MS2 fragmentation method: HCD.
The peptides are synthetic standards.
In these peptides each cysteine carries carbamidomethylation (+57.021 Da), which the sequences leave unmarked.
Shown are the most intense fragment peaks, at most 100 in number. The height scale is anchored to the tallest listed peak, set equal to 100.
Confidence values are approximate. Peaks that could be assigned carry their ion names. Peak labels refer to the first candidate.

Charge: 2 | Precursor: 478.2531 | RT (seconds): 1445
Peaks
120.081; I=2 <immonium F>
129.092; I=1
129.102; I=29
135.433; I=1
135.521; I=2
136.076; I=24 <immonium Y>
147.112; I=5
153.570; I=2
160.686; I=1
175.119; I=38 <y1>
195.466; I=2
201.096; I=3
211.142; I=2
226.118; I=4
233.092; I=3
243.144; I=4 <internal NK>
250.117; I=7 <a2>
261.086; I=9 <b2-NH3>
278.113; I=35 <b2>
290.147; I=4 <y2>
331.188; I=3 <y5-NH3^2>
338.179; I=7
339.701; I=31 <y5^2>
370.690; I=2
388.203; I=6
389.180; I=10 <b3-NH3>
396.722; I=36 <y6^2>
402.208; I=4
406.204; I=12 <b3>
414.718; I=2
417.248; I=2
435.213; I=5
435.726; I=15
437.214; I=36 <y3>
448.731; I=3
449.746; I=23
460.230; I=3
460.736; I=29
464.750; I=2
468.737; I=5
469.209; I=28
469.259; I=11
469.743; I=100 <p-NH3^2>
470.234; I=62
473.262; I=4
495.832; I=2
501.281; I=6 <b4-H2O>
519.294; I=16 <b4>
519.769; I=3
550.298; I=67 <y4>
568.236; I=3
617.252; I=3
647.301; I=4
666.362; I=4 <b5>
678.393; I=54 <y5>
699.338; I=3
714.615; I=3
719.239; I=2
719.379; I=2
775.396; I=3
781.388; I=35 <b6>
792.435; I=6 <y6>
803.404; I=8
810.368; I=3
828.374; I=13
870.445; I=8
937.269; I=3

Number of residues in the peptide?
The peptide is 7 residues long.

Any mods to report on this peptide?
Negative.

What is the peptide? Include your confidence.
* YNKLFDR, 99%

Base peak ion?
That's p-NH3^2 at m/z 469.743, in other words the whole peptide after loss of ammonia.